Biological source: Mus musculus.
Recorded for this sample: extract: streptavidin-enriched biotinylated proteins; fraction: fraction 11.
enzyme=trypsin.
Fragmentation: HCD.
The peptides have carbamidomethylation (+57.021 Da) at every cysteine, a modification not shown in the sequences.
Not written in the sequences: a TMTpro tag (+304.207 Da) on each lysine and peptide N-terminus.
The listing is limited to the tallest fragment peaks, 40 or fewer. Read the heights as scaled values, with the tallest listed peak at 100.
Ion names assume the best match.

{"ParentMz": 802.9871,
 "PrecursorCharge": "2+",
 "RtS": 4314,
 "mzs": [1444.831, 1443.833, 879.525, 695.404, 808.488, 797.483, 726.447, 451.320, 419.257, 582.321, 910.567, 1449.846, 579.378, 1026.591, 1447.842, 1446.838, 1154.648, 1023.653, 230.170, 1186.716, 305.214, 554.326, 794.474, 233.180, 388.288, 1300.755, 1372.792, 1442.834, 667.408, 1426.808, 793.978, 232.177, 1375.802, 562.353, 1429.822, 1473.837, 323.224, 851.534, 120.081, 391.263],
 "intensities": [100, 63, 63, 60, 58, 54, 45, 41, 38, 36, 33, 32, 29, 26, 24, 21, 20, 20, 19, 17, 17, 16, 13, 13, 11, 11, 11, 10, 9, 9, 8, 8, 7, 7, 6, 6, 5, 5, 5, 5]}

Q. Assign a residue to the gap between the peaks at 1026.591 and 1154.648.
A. Subtraction gives 128.057, which matches the residue mass of glutamine (Q) (128.059).

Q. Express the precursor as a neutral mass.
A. That works out to 1603.960 Da: (m/z − 1.00728) × 2.

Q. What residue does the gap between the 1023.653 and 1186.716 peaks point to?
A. For a gap of 163.063, the match is tyrosine (Y), with residue mass 163.063.

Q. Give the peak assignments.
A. y1 (451.320), y2 (579.378), y3 (726.447), y4 (797.483), y5 (910.567), y6 (1023.653), y7 (1186.716), b1 (419.257), b2 (582.321), b3 (695.404), b4 (808.488), b5 (879.525), b6 (1026.591), b7 (1154.648), y2-NH3 (562.353), a1 (391.263), a2 (554.326), a3 (667.408), a5 (851.534), p-H2O²⁺ (793.978), p-NH3²⁺ (794.474), imm F (120.081), intact tag (305.214)

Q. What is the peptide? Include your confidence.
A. NYLLAFQK
Estimated confidence: 99%

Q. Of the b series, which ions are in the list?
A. b1, b2, b3, b4, b5, b6 and b7.

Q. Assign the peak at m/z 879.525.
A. mz=879.525; ion=b5; description=the first 5 residues (NYLLA), charge 1+

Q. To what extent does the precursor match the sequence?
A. The mass error is +0.8 ppm, as the calculated m/z is 802.9864.

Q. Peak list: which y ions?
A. y1, y2, y3, y4, y5, y6 and y7.